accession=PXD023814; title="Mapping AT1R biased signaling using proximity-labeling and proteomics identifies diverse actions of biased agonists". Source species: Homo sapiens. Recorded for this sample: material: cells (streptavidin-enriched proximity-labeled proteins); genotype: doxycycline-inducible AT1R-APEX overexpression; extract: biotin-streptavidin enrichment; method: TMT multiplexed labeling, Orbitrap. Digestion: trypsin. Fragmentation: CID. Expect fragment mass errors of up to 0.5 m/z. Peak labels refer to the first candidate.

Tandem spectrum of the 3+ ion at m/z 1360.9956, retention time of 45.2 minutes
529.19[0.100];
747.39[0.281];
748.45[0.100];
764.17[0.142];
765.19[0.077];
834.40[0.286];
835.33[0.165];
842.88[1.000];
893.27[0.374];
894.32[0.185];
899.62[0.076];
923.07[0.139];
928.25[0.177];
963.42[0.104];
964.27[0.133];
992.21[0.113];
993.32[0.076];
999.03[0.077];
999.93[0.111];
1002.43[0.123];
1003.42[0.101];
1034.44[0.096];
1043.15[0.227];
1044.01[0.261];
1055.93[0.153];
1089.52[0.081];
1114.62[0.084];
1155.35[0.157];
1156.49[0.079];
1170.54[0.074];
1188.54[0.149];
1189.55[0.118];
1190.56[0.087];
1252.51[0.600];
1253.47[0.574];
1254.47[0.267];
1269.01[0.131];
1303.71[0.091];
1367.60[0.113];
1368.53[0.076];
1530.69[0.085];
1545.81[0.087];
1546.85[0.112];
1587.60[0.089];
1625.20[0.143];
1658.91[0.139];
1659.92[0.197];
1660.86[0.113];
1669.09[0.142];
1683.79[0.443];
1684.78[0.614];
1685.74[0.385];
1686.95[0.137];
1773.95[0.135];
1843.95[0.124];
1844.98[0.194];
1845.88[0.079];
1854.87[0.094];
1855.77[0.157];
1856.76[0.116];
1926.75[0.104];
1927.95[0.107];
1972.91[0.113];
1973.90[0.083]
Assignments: y10 = 1252.51; y10 isotope = 1253.47; y14 = 1683.79; y7 = 893.27; b6 = 834.40; b5 = 747.39; b18^2 = 1043.15; y7 isotope = 894.32; b6 isotope = 835.33; y9 or y21^2 = 1155.35; y19^2 = 1055.93; b10 = 1188.54; y6 = 764.17; b14 or y31-H2O^2 = 1658.91; y23^2 = 1269.01; b16 = 1843.95; b8 = 1002.43; b10 isotope = 1189.55; y8 = 992.21; y17^2 = 963.42; b3 = 529.19; b5 isotope = 748.45; y16 = 1854.87; b11 = 1303.71; b13 = 1545.81; b9 = 1089.52; y18^2 = 999.03; y6 isotope = 765.19; y15^2 = 899.62; y8 isotope = 993.32; b10-H2O = 1170.54
Proposed sequence: (+229.16)-IADAFSPASVDNQLNAQLAAGNPGYNPYVEC(+57.02)QDSVR
ID confidence: very strong
Elemental formula: C173[13C]4H271N48[15N]O60S | Matched intensity: 49% | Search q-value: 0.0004 | Protein's organism: Homo sapiens | Neutral mass: 4079.965 Da | Order not shown by the fragments: I1-D3, A4-F5, P7-A8, N12-Q13, L14-A16, P23-N26, P27-Y28, C31-R36